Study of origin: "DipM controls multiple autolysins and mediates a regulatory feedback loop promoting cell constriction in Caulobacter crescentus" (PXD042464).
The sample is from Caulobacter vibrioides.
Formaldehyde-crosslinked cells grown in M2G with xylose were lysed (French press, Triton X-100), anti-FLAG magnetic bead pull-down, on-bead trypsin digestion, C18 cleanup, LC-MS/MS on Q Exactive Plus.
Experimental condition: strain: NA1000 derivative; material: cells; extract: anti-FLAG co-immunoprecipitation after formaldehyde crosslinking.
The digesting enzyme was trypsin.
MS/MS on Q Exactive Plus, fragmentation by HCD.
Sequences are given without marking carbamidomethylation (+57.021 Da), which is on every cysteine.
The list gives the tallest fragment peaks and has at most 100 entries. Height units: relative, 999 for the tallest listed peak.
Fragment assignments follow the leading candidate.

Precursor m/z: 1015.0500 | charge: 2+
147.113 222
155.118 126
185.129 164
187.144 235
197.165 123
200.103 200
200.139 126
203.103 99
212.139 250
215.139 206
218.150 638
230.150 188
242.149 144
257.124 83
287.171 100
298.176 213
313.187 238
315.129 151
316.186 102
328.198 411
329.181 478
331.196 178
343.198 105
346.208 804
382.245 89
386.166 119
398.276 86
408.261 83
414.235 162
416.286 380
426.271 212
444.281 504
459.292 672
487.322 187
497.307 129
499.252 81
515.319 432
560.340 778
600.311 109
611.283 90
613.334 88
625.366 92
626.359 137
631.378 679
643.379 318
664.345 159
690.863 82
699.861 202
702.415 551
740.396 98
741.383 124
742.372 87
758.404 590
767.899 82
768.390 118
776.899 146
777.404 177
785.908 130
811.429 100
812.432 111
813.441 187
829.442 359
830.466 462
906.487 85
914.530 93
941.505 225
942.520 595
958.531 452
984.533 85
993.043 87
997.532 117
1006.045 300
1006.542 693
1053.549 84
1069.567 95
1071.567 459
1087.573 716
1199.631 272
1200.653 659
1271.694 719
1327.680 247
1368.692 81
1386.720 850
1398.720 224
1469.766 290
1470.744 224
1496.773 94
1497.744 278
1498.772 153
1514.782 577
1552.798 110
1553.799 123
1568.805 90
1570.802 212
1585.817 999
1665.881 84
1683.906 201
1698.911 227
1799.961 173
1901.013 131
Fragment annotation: y1 147.113 | int(IA) 185.129 | int(TI-CO) 187.144 | int(AQ) 200.103 | y2-H2O 200.139 | int(TT) 203.103 | b2-H2O 212.139 | int(TI) 215.139 | y2 218.150 | b2 230.150 | int(LQ) 242.149 | int(QQ) 257.124 | int(TTI-H2O) 298.176 | b3-H2O 313.187 | int(AQD) 315.129 | int(TTI) 316.186 | y3-H2O 328.198 | y3-NH3 329.181 | b3 331.196 | int(TLQ) 343.198 | y3 346.208 | int(EQQ) 386.166 | int(TIAQ) 414.235 | a4 416.286 | b4-H2O 426.271 | b4 444.281 | y4 459.292 | a5 487.322 | b5-H2O 497.307 | int(LEQQ) 499.252 | b5 515.319 | y5 560.340 | b11++ 600.311 | b6-H2O 625.366 | y6 631.378 | b6 643.379 | b12++ 664.345 | b13-H2O++ 690.863 | b13++ 699.861 | y7 702.415 | b7-H2O 740.396 | b7-NH3 741.383 | b7 758.404 | b15-H2O++ 776.899 | b15-H2O++ iso1 777.404 | b15++ 785.908 | b8-H2O 811.429 | y8-NH3 813.441 | b8 829.442 | y8 830.466 | b17++ 906.487 | a9 914.530 | y9-NH3 941.505 | b9 942.520 | y9 958.531 | parent-H2O++ 1006.045 | parent-NH3++ 1006.542 | b10-H2O 1053.549 | y10-H2O 1069.567 | b10 1071.567 | y10 1087.573 | b11 1199.631 | y11 1200.653 | y12 1271.694 | b12 1327.680 | y13 1386.720 | b13 1398.720 | b14 1469.766 | y14-H2O 1496.773 | y14-NH3 1497.744 | y14 1514.782 | b15-H2O 1552.798 | b15-H2O iso1 1553.799 | y15-NH3 1568.805 | b15 1570.802 | y15 1585.817 | b16-H2O 1665.881 | b16 1683.906 | y16 1698.911 | y17 1799.961 | y18 1901.013
Putative IDs:
* KTTIAQDALEQQAATLQAK (0.99)
PTMs: none
Formula: C86H149N25O31
Mass error: +0.2 ppm
Share of listed intensity explained: 92%
Source protein: OmpH-like outer membrane protein (CCNA_01991, A0A0H3C992)
Species: Caulobacter vibrioides